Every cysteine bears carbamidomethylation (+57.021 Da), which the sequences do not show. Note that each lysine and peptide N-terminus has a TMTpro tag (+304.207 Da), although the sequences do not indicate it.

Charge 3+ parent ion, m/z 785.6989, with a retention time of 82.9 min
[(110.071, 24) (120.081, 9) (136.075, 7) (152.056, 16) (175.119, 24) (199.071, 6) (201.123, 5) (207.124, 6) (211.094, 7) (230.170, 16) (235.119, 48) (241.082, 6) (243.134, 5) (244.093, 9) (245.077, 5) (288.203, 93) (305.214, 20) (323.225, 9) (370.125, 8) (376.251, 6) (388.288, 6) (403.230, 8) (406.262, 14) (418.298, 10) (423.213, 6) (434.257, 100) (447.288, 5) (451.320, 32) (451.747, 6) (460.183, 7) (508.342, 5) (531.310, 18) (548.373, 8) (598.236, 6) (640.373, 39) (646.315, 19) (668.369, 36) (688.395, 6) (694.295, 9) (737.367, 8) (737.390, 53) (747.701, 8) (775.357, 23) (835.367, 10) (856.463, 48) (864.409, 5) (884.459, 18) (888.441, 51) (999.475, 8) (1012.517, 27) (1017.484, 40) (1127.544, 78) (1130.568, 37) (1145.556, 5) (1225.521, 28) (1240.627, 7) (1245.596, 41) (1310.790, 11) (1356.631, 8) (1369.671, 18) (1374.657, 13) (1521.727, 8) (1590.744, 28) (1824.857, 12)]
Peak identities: 110.071 imm. H | 120.081 imm. F | 175.119 y1+ | 207.124 internal PH-CO | 235.119 internal PH | 243.134 internal LE | 244.093 internal QD | 245.077 internal ED | 288.203 y2+ | 305.214 whole tag | 403.230 y3+ | 406.262 a1+ | 434.257 b1+ | 531.310 b2+ | 640.373 a3+ | 646.315 y5+ | 668.369 b3+ | 737.390 b4-H3PO4+ | 775.357 y6+ | 835.367 b4+ | 884.459 b5-H3PO4+ | 888.441 y7+ | 999.475 y8-H2O+ | 1012.517 b6-H3PO4+ | 1017.484 y8+ | 1127.544 b7-H3PO4+ | 1130.568 y9+ | 1225.521 b7+ | 1240.627 b8-H3PO4+ | 1245.596 y10+ | 1356.631 y11-NH3+ | 1369.671 b9-H3PO4+
Possible peptides:
- EPHS[Phospho]FQDLEIENEDLR | near certain, 99%
PTMs: phosphorylation on S4
Formula: C92[13C]7H153N24[15N]2O38P
Calculated mass: 2354.0752 Da
Precursor mass error: -0.2 ppm
Share of listed intensity explained: 73%
Bonds covered: 13 of 15
Order taken from the database: F5-Q6, N12-E13

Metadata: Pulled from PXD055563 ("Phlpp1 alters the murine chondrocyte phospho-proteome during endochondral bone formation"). The sample is from Mus musculus. Experimental condition: material: chondrocytes; extract: phosphopeptide enriched (Fe-NTA); fraction: 02. The protease here was trypsin. These spectra were measured on Orbitrap Fusion Lumos.